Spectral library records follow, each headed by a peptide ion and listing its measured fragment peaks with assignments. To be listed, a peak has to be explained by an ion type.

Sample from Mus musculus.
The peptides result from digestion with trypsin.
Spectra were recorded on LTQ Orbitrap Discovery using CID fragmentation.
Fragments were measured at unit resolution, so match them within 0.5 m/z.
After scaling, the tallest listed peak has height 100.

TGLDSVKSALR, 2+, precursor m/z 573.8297
175.19; 24 (y1)
270.05; 8 (y2-H2O)
359.28; 13 (y3)
380.90; 16 (y7++)
387.20; 19 (b4)
429.32; 16 (y4-NH3 or y8-H2O++)
438.31; 37 (y8++)
446.39; 100 (y4)
494.82; 51 (y9++)
523.35; 27 (y10++)
673.56; 60 (y6)
674.49; 8 (y6 isotope)
701.42; 12 (b7)
760.55; 87 (y7)
788.27; 8 (b8)
875.45; 60 (y8)
972.49; 17 (b10)
988.49; 13 (y9)
Confidence: 0.99

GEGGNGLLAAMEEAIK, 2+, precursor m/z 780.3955
398.15; 7 (b5-NH3)
585.12; 8 (b7)
589.33; 14 (y5)
680.27; 21 (b8-H2O)
687.43; 8 (y14++)
698.13; 6 (b8)
720.27; 26 (y6)
751.19; 13 (b9-H2O)
791.19; 35 (y7)
862.29; 79 (y8)
975.41; 100 (y9)
976.44; 4 (y9 isotope)
1082.34; 4 (b12-H2O)
1088.63; 10 (y10)
1145.33; 21 (y11)
1259.47; 7 (y12)
1395.51; 6 (b15-H2O)
1396.34; 4 (b15-H2O isotope)
1413.64; 9 (b15)
Confidence: 0.99

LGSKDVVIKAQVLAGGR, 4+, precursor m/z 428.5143
175.27; 17 (y1)
232.05; 7 (y2)
289.10; 6 (y3)
341.06; 100 (b7-H2O++)
360.20; 14 (y4)
368.29; 8 (b4-H2O)
386.68; 12 (y8++)
619.84; 11 (b12++)
Confidence: 0.99

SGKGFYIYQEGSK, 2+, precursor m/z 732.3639
255.08; 4 (b3-H2O)
291.10; 11 (y3)
402.28; 7 (y4-H2O)
420.39; 15 (y4)
459.27; 5 (b5-H2O)
477.30; 30 (b5)
530.24; 8 (y5-H2O)
531.25; 11 (y5-NH3)
548.52; 17 (y5)
622.21; 8 (b6-H2O)
640.28; 29 (b6)
641.15; 6 (b6 isotope)
660.49; 52 (y11++)
688.81; 15 (y12++)
735.20; 6 (b7-H2O)
753.24; 27 (b7)
806.32; 4 (y7-H2O)
824.40; 42 (y7)
825.35; 15 (y7 isotope)
916.26; 9 (b8)
987.33; 97 (y8)
988.43; 29 (y8 isotope)
1134.51; 35 (y9)
1135.52; 8 (y9 isotope)
1155.65; 7 (b10-H2O)
1173.43; 19 (b10)
1191.35; 100 (y10)
1192.47; 42 (y10 isotope)
1317.62; 4 (b12)
Confidence: 0.99

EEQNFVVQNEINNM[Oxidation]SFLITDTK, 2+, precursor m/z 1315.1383
464.20; 36 (y4)
630.19; 43 (b5-H2O)
690.40; 36 (y6)
729.12; 24 (b6-H2O)
747.35; 11 (b6)
828.36; 9 (y14++ or b7-H2O)
829.26; 14 (b7-NH3)
846.04; 21 (b7)
924.35; 35 (y8)
974.34; 15 (b8)
1071.32; 20 (y9 or b9-NH3)
1088.34; 9 (b9)
1185.53; 31 (y10)
1199.21; 16 (b10-H2O)
1217.07; 29 (b10)
1330.43; 11 (b11)
1412.44; 45 (y12)
1413.54; 18 (y12 isotope)
1541.35; 46 (y13)
1542.38; 14 (y13 isotope)
1655.43; 62 (y14)
1656.61; 38 (y14 isotope)
1783.49; 60 (y15)
1784.48; 32 (y15 isotope)
1882.74; 100 (y16)
1883.68; 23 (y16 isotope)
1922.56; 11 (b16-NH3)
1939.55; 28 (b16)
1981.95; 19 (y17)
1982.90; 17 (y17 isotope)
Confidence: 0.99